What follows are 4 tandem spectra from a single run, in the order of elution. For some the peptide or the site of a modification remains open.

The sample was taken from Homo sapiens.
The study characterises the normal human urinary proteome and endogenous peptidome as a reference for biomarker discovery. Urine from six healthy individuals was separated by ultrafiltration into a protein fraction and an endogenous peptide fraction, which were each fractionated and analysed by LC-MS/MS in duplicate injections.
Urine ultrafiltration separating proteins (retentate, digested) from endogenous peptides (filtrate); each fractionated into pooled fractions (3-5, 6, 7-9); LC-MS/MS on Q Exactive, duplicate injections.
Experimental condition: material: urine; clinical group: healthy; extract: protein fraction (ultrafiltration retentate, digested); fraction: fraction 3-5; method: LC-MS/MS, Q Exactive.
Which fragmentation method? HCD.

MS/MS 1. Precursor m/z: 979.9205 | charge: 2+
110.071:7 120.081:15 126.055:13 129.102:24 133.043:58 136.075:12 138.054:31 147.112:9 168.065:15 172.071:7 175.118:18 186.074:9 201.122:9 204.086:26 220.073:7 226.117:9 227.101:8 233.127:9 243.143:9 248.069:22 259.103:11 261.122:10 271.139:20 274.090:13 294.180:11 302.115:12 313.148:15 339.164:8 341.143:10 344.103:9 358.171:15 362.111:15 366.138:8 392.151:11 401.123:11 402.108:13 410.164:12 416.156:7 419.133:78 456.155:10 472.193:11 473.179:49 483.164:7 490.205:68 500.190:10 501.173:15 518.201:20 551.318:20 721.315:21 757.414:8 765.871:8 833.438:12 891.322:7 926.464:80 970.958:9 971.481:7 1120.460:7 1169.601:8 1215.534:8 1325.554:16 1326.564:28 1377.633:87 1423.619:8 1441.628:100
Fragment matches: 147.112 y1 | 294.180 y2 | 551.318 y5 | 926.464 y8 | 1215.534 y10 | 1441.628 y12 | 721.315 y12(2+) | 248.069 b2 | 362.111 b3 | 419.133 b4 | 518.201 b5 | 129.102 y1-H2O | 1326.564 y11-H2O | 1377.633 y12-CH4SO | 1423.619 y12-H2O | 344.103 b3-H2O | 401.123 b4-H2O | 402.108 b4-NH3 | 500.190 b5-H2O | 501.173 b5-NH3 | 133.043 a1 | 220.073 a2 | 490.205 a5 | 172.071 NG internal | 227.101 PE internal | 259.103 SNG internal | 271.139 NGV internal | 358.171 SNGV internal | 120.081 immonium F
Putative IDs: {"C(cam)SNGVPEC(cam)EEM(ox)VSGLFK": "99%"}
Calculated mass: 1957.8220 Da
Protein: Aminopeptidase N (ANPEP, P15144)
Stretches of unproven order: C1-S2, P6-E7, C8-E9, E10-V12, S13-L15

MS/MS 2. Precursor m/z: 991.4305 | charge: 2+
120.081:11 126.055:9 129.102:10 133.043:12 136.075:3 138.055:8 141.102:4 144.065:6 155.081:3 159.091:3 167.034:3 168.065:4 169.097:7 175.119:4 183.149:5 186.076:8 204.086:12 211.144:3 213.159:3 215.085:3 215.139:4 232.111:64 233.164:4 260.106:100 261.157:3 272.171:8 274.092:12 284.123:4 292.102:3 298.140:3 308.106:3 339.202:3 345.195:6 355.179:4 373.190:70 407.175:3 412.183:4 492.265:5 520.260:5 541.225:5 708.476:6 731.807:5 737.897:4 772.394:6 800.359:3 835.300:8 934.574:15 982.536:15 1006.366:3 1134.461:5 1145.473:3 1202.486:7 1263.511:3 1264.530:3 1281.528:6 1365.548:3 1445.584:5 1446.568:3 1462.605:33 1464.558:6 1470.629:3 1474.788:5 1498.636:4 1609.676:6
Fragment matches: 800.359 y7 | 1145.473 y10 | 1202.486 y11 | 1365.548 y12 | 1462.605 y13 | 731.807 y13(2+) | 1609.676 y14 | 260.106 b2 | 373.190 b3 | 520.260 b4 | 1445.584 y13-NH3 | 355.179 b3-H2O | 133.043 a1 | 232.111 a2 | 345.195 a3 | 492.265 a4 | 213.159 VL internal | 233.164 LF-CO internal | 261.157 LF internal | 120.081 immonium F | 136.075 immonium Y
Putative IDs: {"C(cam)VLFPYGGC(cam)QGN(deam)GNKFY": "75%", "C(cam)VLFPYGGC(cam)QGNGN(deam)KFY": "10%"}
Protein: Protein AMBP (AMBP, P02760)

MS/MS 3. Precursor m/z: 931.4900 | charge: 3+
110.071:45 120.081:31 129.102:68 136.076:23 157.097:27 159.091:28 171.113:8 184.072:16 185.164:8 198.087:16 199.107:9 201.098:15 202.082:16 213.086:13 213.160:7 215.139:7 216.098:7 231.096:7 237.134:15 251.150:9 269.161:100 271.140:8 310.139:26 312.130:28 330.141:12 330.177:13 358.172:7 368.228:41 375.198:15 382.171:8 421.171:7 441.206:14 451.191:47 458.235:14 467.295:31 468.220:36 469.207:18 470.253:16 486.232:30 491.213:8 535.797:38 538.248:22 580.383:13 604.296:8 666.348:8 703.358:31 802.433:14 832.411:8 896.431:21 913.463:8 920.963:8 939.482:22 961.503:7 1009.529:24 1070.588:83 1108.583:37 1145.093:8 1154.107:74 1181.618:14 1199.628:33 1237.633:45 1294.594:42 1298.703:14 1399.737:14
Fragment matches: 269.161 y2 | 368.228 y3 | 467.295 y4 | 580.383 y5 | 1070.588 y9 | 535.797 y9(2+) | 1199.628 y10 | 1298.703 y11 | 1154.107 y20(2+) | 157.097 b2 | 271.140 b4 | 358.172 b5 | 486.232 b6 | 251.150 y2-H2O | 1181.618 y10-H2O | 1145.093 y20-H2O(2+) | 468.220 b6-H2O | 469.207 b6-NH3 | 129.102 a2 | 330.177 a5 | 458.235 a6 | 171.113 PT-CO internal | 184.072 GGS-H2O internal | 185.164 LV-CO internal | 198.087 SQ-H2O internal | 199.107 PT internal | 202.082 GGS internal | 213.086 PD internal | 213.160 LV internal | 216.098 SQ internal | 231.096 TE internal | 237.134 VH internal | 310.139 PPD internal | 330.141 GGSQ internal | 491.213 PTEY internal | 538.248 PPDID internal | 604.296 PTEYL internal | 666.348 PPDIDK internal | 110.071 immonium H | 136.076 immonium Y
Putative IDs: {"GVGGSQPPDIDKTELVEPTEYLVVHL": "90%"}
Calculated mass: 2791.4280 Da
Protein: Aminopeptidase N (ANPEP, P15144)
Stretches of unproven order: G1-V2, P7-L15, P18-Y21, H25-L26

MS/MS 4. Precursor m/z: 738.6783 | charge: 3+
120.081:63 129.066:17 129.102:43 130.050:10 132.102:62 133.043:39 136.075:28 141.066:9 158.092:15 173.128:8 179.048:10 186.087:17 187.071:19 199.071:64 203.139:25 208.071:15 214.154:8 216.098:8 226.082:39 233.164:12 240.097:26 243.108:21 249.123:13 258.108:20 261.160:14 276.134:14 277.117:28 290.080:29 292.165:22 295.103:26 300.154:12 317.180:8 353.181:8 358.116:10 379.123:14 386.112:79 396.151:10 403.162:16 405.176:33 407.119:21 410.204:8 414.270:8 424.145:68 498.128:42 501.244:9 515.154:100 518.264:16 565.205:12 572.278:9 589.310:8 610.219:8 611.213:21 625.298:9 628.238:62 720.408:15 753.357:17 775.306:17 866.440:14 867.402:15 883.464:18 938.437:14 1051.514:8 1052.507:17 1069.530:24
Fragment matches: 132.102 y1 | 203.139 y2 | 317.180 y3 | 720.408 y6 | 883.464 y7 | 1069.530 y9 | 226.082 b2 | 386.112 b3 | 515.154 b4 | 628.238 b5 | 775.306 b6 | 300.154 y3-NH3 | 866.440 y7-NH3 | 1051.514 y9-H2O | 1052.507 y9-NH3 | 208.071 b2-H2O | 498.128 b4-NH3 | 611.213 b5-NH3 | 358.116 a3 | 158.092 NA-CO internal | 186.087 NA internal | 187.071 GE internal | 233.164 LF-CO internal | 240.097 EQ-H2O internal | 243.108 QN internal | 249.123 FE-CO internal | 258.108 EQ internal | 261.160 LF internal | 276.134 FQ internal | 277.117 FE internal | 290.080 C(cam)E internal | 292.165 YK internal | 403.162 C(cam)EL internal | 405.176 FEQ internal | 120.081 immonium F | 133.043 immonium C(cam) | 136.075 immonium Y
Putative IDs: {"(pyro)-QNC(cam)ELFEQLGEYKFQNAL": "99%"}
Calculated mass: 2213.0099 Da
Protein: Albumin (ALB, P02768)
Stretches of unproven order: Q1-N2, E7-L9, G10-E11, K13-Q15